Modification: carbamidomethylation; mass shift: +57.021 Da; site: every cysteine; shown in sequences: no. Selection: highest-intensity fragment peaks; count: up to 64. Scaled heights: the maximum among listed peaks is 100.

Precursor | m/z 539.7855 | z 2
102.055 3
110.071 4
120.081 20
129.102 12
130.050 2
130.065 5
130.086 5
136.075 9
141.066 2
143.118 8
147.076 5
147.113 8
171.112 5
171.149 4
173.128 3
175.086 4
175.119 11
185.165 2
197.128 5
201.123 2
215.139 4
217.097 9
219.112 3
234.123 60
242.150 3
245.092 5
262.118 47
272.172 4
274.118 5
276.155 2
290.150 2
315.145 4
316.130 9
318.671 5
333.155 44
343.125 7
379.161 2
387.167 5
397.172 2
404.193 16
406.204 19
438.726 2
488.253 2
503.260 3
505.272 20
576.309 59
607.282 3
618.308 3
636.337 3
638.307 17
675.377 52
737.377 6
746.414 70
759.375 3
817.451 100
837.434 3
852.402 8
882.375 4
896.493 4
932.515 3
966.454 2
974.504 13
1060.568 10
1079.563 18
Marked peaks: 120.08: F immonium, 143.12: AV-CO internal, 171.11: AV internal, 175.12: y1, 219.11: FA internal, 234.12: a2, 242.15: AAV internal, 245.09: b2-NH3, 262.12: b2, 290.15: FAA internal, 315.15: b3-H2O, 316.13: b3-NH3, 333.16: b3, 387.17: b4-NH3, 404.19: b4, 406.20: y4, 503.26: b5, 505.27: y5, 576.31: y6, 675.38: y7, 746.41: y8, 817.45: y9
Candidate peptides:
#1 NFAAVAVGSSR | 0.99
Mods: none
Formula: C46H75N15O15
Calculated monoisotopic mass: 1077.5567 Da
Precursor mass error: -0.2 ppm
Backbone bonds with an ion: 7 of 10
Precursor neutral mass: 1077.556 Da
Residues the ladder does not order: N1-F2, G8-S10

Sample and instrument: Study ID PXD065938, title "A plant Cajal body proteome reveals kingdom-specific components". This sample is of Nicotiana benthamiana origin. The study isolates plant Cajal bodies from Nicotiana benthamiana leaves by fluorescence-activated nuclei and particle sorting of coilin-GFP-labelled particles and profiles them by label-free proteomics against nuclear input and negative-control samples. TurboID proximity labelling with Cajal body proteins as baits, against free TurboID, complements the isolated proteome. The deposited runs are search-engine peak list partitions, each pooling spectra from all samples of one experiment. Recorded for this sample: material: leaf nuclear fractions and isolated Cajal bodies; extract: fluorescence-activated sorted nuclei and particles, crosslink reversed; method: label-free, Orbitrap Exploris 480, top20 HCD; pooled peak list. The protease used was trypsin. Multiply charged fragments may be listed at their singly charged m/z, since the data were charge-deconvoluted.